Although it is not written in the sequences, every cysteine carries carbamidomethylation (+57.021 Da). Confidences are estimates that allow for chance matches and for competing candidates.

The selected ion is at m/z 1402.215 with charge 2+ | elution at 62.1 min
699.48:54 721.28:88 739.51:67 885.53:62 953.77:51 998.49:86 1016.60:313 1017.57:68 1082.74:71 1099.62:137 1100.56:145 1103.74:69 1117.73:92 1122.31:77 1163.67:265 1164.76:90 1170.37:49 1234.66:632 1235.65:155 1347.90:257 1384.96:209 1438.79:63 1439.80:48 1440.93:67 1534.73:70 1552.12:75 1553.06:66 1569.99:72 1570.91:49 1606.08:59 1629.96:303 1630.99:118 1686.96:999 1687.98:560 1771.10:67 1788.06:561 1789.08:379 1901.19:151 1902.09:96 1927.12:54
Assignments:
699.48	y_7
1163.67	y_11
1234.66	y_12 +A
1347.90	y_13 +I
1629.96	y_16 +PNA
1686.96	y_17 +G
1788.06	y_18 +T
1901.19	y_19 +L
1117.73	b_10
1569.99	b_15
739.51	b_7-NH3
885.53	b_8-H2O
1099.62	b_10-H2O
1100.56	b_10-NH3
1438.79	b_14-H2O
998.49	b_9-H2O or y_10-H2O
1016.60	y_10 or b_9
1164.76	y_11 13C
1235.65	y_12 13C
1570.91	b_15 13C
1630.99	y_16 13C
1687.98	y_17 13C
1789.08	y_18 13C
1902.09	y_19 13C
Match: ELNGLNDFLTGPNAIAFSTEDVVAPAK (probable)
Formula: C125H195N31O42
Theoretical neutral mass: 2802.4076 Da
Share of listed intensity explained: 83%
Bonds covered: 8 of 26
Protein: Large ribosomal subunit protein uL10 (rplJ, P42923)
Residues: 68-94
Measured neutral mass: 2802.415 Da

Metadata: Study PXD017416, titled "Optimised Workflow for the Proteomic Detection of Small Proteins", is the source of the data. The biological material was derived from Bacillus subtilis subsp. subtilis str. 168. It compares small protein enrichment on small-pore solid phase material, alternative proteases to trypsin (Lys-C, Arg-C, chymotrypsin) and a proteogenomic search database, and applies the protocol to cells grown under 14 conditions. Experimental condition: strain: 168 trp+; material: cells (intracellular proteins); extract: Arg-C digest; method: LTQ Orbitrap Elite, CID. Enzymatic digestion was performed using trypsin. MS/MS fragmentation: CID. Expect fragment mass errors of up to 0.5 m/z.